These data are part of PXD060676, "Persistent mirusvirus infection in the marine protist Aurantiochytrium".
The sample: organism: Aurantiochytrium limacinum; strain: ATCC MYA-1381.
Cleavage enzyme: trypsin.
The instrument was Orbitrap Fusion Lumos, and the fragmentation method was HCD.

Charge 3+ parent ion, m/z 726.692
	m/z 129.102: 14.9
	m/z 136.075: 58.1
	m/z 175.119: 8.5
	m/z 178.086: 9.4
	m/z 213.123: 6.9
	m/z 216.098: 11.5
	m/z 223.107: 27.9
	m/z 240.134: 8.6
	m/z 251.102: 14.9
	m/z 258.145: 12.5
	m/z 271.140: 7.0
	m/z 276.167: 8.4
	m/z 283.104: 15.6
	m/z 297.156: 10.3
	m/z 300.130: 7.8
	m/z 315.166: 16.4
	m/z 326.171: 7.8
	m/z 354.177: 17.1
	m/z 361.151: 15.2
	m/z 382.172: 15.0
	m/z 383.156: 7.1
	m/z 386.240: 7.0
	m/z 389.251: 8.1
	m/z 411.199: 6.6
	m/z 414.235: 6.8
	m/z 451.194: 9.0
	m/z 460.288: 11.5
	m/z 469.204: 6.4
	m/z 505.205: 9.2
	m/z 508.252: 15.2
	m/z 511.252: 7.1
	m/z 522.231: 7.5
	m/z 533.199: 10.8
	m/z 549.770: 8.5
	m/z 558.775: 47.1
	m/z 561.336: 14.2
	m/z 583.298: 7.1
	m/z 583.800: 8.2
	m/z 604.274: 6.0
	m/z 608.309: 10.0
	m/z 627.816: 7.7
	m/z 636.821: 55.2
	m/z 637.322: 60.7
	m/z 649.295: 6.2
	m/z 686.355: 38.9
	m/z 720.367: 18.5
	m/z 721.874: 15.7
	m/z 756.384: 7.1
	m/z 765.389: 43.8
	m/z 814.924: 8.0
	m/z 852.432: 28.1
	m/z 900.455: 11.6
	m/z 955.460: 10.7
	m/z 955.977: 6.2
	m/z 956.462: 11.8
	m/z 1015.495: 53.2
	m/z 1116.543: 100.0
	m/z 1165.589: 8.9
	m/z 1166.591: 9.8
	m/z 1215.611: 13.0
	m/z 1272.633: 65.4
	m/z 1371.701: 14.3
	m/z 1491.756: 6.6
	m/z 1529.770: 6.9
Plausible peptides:
- YSQGNVSAVGVTYD[Dehydrated]GHTALTR - 85%
PTMs: dehydration on D14; Formula: C94H144N28O32; Backbone bonds with an ion: 16 of 20; Residues whose order the peaks leave open: Y1-S2, G4-N5, D14-H16
Assigned peaks:
* 175.119 = y1 +R
* 276.167 = y2 +T
* 389.251 = y3 +L
* 460.288 = y4 +A
* 561.336 = y5 +T
* 852.432 = y8 +D[Dehydrated]GH
* 1015.495 = y9 +Y
* 508.252 = y9 2+
* 1116.543 = y10 +T
* 558.775 = y10 2+
* 1215.611 = y11 +V
* 608.309 = y11 2+
* 1272.633 = y12 +G
* 636.821 = y12 2+
* 1371.701 = y13 +V
* 686.355 = y13 2+
* 721.874 = y14 2+ +A
* 1529.770 = y15 +S
* 765.389 = y15 2+
* 814.924 = y16 2+ +V
* 900.455 = y18 2+ +GN
* 251.102 = b2 +YS
* 649.295 = b6
* 549.770 = y10-H2O 2+
* 627.816 = y12-H2O 2+
* 756.384 = y15-H2O 2+
* 955.977 = y19-NH3 2+
* 361.151 = b3-H2O
* 533.199 = b5-NH3
* 223.107 = a2
* 216.098 = internal SQ
* 240.134 = internal VSA-H2O
* 258.145 = internal VSA
* 271.140 = internal GNV
* 300.130 = internal QGN
* 315.166 = internal SAVG
* 136.075 = imm. Y
* 637.322 = y12 2+ 13C